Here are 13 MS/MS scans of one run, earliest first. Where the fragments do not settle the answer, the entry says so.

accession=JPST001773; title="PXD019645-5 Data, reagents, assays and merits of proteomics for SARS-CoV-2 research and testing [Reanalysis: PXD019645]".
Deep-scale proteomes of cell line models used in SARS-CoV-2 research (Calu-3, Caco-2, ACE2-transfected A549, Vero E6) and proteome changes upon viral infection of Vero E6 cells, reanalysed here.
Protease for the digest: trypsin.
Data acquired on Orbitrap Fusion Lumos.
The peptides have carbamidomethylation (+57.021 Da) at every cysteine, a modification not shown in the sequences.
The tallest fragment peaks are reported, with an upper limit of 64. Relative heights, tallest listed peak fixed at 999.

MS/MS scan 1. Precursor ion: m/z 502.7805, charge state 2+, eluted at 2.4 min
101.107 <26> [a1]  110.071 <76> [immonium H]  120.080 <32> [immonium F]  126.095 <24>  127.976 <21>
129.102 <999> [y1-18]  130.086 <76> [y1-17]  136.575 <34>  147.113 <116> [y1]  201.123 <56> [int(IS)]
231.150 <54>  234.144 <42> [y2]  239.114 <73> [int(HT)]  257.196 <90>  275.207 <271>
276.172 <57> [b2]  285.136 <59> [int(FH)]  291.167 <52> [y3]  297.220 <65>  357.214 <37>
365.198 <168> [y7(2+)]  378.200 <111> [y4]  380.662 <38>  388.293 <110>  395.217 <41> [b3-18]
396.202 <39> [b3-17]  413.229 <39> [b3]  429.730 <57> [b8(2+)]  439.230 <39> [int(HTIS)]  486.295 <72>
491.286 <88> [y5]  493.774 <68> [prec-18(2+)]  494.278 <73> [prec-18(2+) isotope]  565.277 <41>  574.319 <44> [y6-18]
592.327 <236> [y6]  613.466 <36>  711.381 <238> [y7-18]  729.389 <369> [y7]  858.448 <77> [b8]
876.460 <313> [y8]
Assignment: KFHTISGSK, 0.99

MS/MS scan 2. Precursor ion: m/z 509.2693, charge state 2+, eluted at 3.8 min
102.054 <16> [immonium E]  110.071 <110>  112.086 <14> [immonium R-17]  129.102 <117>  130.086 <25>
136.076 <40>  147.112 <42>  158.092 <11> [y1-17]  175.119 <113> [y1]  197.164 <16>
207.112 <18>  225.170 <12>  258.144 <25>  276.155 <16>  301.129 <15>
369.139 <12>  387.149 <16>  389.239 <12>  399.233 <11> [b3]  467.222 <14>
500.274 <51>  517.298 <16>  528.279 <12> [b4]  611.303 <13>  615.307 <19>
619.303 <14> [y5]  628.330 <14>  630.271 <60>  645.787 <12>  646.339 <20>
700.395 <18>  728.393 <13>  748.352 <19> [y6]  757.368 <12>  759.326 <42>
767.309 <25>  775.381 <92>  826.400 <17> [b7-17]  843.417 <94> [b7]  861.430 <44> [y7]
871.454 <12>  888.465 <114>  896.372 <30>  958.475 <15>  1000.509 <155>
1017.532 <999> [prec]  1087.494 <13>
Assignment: RLEEEVSR, 0.90

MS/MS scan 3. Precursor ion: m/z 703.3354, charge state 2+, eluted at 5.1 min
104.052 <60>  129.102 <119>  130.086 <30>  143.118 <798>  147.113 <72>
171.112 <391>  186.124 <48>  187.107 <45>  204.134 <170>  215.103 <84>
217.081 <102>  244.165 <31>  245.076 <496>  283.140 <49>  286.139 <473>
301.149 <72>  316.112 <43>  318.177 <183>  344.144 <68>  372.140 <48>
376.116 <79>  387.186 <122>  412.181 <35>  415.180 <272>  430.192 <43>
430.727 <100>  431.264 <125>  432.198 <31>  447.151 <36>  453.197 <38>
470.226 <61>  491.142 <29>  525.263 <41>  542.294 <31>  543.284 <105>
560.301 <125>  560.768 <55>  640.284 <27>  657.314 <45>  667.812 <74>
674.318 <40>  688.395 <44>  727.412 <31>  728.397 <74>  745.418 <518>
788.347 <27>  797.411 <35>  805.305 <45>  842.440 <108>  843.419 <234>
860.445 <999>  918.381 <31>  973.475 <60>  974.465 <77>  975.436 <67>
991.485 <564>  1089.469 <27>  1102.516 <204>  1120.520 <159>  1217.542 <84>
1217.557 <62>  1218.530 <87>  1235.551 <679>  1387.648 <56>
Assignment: unknown

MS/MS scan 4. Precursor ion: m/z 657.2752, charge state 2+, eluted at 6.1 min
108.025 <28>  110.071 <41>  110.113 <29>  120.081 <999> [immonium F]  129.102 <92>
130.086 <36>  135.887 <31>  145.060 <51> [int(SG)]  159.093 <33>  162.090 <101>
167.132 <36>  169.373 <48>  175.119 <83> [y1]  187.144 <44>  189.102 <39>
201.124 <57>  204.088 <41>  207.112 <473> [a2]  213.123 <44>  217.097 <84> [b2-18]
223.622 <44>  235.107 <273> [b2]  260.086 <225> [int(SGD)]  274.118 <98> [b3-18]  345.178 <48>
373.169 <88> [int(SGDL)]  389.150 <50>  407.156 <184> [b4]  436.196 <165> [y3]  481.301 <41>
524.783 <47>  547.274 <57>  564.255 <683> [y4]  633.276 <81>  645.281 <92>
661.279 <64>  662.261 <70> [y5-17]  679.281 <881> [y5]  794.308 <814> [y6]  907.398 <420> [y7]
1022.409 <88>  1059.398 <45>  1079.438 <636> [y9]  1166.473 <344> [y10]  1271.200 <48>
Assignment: FSGDLDDQTCR, 0.99

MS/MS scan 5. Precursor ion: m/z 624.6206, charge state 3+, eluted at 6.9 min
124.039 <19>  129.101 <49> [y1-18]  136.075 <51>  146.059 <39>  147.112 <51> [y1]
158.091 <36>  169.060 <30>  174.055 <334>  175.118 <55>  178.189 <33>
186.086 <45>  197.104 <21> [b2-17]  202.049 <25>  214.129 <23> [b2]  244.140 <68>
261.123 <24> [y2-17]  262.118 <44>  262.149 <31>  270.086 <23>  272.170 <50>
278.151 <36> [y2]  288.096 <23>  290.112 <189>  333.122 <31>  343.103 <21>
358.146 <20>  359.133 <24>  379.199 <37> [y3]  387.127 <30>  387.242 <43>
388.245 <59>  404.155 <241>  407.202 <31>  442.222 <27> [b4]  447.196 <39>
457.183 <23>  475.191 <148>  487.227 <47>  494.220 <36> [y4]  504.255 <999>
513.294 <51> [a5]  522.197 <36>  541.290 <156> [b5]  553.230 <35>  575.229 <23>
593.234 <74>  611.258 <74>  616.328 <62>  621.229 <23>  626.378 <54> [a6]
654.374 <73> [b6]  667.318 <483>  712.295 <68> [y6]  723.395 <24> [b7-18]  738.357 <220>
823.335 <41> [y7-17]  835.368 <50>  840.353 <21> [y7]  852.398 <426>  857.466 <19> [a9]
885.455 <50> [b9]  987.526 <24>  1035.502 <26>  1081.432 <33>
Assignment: GRPMVISSGM[Oxidation]QSMDTMK, 0.90

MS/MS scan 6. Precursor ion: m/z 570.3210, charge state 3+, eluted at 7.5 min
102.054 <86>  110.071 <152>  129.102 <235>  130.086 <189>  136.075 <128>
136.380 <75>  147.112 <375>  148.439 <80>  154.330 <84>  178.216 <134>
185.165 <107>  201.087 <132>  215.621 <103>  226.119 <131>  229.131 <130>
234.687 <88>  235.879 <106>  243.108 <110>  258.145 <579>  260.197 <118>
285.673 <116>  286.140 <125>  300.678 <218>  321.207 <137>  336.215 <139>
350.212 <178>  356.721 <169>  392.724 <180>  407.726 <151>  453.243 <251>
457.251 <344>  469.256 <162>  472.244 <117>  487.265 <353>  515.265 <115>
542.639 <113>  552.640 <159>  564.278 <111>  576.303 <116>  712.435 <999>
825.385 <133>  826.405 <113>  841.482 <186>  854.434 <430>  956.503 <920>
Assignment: no confident match

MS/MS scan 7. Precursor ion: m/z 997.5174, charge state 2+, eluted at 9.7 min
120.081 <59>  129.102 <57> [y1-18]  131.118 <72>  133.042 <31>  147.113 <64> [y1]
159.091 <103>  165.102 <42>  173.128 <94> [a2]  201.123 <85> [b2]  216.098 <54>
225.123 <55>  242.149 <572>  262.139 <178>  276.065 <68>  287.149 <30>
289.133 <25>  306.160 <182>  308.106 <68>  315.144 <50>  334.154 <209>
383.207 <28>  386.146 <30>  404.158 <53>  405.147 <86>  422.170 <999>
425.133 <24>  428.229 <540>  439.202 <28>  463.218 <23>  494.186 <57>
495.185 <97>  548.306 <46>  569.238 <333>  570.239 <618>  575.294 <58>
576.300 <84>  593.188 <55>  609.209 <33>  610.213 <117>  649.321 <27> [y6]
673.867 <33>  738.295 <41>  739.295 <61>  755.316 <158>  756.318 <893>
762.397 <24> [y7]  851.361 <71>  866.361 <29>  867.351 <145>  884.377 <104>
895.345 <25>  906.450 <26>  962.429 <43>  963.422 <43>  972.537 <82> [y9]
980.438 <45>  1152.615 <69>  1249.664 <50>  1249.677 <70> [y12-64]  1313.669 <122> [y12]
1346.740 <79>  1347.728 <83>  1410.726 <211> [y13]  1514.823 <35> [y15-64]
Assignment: SLSQPAPPPM[Oxidation]PILSQSEAK, 0.90

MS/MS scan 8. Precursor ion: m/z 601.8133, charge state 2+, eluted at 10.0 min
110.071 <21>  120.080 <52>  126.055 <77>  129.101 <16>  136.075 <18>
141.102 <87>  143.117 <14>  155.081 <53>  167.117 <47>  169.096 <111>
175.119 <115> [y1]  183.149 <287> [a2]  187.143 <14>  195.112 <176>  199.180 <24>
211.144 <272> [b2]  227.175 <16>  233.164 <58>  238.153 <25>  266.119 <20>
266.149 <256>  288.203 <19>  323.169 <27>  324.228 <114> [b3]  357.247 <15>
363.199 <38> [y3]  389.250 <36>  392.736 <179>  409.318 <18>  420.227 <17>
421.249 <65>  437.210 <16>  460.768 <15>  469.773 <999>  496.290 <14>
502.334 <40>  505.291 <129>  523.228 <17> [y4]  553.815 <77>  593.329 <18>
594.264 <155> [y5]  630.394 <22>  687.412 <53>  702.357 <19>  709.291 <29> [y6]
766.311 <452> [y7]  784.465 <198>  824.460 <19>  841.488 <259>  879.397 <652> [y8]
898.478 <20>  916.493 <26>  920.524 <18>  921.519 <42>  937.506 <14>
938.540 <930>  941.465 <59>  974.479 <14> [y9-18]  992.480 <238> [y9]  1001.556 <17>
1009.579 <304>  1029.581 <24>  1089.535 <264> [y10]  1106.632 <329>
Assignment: LPILGDACSTR, 0.99

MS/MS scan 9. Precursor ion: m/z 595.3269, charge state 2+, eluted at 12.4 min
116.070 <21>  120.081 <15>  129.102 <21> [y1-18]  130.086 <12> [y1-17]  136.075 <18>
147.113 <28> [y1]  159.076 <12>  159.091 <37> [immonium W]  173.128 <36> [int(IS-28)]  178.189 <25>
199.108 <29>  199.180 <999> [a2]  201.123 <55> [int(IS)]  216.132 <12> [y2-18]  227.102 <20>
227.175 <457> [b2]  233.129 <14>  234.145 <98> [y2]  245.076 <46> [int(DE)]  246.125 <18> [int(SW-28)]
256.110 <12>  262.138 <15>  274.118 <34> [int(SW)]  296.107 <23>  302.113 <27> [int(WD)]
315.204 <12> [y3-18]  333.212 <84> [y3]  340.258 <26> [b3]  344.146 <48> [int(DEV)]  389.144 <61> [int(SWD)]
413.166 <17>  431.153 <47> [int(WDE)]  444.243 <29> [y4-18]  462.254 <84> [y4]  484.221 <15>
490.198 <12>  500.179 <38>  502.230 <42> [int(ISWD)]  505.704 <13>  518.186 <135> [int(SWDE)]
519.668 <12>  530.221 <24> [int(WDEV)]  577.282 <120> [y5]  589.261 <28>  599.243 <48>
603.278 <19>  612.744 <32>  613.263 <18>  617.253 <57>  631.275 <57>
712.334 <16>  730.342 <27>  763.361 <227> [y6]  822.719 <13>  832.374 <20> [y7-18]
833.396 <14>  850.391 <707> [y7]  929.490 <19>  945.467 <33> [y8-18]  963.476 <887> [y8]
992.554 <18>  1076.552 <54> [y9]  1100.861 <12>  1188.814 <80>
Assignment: LIISWDEVSK, 0.99

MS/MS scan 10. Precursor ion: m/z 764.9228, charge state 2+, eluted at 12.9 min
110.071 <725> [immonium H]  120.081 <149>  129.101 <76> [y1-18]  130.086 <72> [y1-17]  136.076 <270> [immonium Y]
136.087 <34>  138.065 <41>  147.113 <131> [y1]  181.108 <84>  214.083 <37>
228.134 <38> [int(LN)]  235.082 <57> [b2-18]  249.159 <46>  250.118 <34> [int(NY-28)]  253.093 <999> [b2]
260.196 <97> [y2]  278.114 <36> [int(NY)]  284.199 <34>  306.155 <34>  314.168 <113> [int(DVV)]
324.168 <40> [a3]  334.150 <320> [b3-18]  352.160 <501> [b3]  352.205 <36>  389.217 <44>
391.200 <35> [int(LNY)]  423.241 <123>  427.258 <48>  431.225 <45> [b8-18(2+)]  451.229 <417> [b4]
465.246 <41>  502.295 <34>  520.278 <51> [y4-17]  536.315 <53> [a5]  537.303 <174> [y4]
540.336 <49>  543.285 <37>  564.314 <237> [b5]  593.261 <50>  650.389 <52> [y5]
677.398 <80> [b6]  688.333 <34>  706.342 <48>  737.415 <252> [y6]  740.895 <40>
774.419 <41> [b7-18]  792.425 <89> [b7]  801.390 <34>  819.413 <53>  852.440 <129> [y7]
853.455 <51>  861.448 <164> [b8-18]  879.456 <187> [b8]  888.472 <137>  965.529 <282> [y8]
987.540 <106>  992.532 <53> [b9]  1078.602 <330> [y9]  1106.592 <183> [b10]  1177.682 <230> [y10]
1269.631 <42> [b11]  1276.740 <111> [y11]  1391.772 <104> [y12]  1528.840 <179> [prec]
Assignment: HDVVILDSLNYIK, 0.99

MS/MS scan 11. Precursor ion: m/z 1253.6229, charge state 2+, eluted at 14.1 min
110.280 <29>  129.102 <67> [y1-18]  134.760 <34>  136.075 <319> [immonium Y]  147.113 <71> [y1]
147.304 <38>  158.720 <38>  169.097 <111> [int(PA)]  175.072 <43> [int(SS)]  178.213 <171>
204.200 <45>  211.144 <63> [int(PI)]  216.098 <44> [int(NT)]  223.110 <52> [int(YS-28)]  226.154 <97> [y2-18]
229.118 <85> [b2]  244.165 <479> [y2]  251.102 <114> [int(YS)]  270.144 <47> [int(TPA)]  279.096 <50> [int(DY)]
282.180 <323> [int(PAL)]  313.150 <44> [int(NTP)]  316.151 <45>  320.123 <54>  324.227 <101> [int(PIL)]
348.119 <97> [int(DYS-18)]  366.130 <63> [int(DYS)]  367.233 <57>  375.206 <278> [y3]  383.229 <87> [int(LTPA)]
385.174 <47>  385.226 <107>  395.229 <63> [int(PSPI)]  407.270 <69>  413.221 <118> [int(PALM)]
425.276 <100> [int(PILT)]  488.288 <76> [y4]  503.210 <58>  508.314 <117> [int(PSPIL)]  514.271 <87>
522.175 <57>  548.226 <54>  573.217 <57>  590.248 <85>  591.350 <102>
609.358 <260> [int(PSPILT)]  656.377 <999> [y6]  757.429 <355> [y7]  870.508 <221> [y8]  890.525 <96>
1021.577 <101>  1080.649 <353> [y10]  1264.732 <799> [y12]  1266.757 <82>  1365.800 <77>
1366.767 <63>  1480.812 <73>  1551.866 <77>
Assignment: LDYSSSSSEANTPSPILTPALMPK, 0.90

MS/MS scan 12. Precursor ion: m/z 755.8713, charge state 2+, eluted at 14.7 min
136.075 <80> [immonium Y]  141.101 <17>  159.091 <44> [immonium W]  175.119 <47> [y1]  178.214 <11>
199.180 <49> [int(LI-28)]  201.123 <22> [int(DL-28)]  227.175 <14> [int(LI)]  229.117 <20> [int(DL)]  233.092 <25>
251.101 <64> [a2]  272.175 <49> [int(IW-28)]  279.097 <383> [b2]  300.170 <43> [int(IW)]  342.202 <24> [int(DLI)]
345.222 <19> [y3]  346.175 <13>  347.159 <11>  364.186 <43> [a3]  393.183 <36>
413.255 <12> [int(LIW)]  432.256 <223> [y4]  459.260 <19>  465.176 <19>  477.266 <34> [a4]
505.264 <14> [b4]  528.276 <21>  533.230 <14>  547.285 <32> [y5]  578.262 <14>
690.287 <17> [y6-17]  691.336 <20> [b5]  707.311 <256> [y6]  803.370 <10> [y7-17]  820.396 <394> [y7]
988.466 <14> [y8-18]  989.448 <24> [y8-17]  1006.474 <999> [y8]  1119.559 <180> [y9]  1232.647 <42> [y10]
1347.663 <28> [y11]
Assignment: YDLIWICDSGIR, 0.99

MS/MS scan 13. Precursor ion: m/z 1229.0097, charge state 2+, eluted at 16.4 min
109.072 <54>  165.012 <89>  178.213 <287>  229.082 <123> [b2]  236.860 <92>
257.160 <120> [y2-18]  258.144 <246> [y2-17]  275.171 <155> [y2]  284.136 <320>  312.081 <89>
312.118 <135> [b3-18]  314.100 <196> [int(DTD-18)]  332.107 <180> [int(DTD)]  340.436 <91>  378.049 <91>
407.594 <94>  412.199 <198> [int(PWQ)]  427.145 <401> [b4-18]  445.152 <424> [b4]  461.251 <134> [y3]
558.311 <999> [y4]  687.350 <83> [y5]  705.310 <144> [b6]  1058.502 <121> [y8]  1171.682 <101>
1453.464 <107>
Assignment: [Acetyl]-ADTDLFM[Oxidation]ECEEEELEPWQK, 0.90